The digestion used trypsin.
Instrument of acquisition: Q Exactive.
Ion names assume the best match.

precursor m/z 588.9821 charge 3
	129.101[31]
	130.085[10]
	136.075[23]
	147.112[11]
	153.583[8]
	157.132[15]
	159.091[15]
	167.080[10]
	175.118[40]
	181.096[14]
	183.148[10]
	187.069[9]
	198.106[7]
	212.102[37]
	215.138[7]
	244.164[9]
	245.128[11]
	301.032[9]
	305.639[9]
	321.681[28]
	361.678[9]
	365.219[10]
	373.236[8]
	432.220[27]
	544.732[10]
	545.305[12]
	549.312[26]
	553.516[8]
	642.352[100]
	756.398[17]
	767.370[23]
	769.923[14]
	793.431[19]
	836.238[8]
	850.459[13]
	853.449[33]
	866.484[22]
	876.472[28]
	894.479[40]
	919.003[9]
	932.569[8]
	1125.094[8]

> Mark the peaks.
175.118 y1
212.102 internal-PN
245.128 internal-PF
321.681 y5(2+)
432.220 y3
545.305 y4
549.312 b5-H2O
642.352 y5
756.398 y6
769.923 y13(2+)
793.431 b7-H2O
853.449 y7
894.479 b8-H2O

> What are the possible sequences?
  EPALRPFTPNPIQER [99%]